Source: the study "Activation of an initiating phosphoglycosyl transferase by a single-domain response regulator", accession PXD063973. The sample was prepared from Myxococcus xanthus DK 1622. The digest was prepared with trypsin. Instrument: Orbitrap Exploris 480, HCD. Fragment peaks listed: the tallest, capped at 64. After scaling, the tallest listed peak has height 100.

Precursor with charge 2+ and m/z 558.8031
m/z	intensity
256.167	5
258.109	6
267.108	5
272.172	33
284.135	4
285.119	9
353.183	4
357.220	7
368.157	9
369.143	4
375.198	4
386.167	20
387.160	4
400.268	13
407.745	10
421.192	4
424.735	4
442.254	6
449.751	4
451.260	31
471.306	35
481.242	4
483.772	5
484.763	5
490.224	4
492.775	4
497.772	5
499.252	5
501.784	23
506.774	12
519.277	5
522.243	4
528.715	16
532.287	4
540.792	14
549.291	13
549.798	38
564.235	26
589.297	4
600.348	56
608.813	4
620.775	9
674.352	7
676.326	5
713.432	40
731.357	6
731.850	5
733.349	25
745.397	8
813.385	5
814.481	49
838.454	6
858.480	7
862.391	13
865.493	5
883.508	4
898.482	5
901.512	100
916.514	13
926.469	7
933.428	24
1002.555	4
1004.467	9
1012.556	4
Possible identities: {"NTSTLEAKPR": "very high, 99%"}
Calculated mass: 1115.5935 Da; Mass error: -1.6 ppm; Bonds covered: 8 of 9; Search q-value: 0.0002; Protein: Large ribosomal subunit protein bL25 (rplY, Q1D293); Protein's organism: Myxococcus xanthus; Neutral mass: 1115.592 Da
Fragment matches: 272.172: y2 | 285.119: b3-H2O | 357.220: y6++ | 386.167: b4-H2O | 400.268: y3 | 407.745: y7++ | 442.254: y8-H2O++ | 451.260: y8++ | 471.306: y4 | 492.775: y9-H2O++ | 499.252: b5-H2O | 501.784: y9++ | 549.798: prec-H2O++ | 600.348: y5 | 713.432: y6 | 814.481: y7 | 883.508: y8-H2O | 901.512: y8 | 1002.555: y9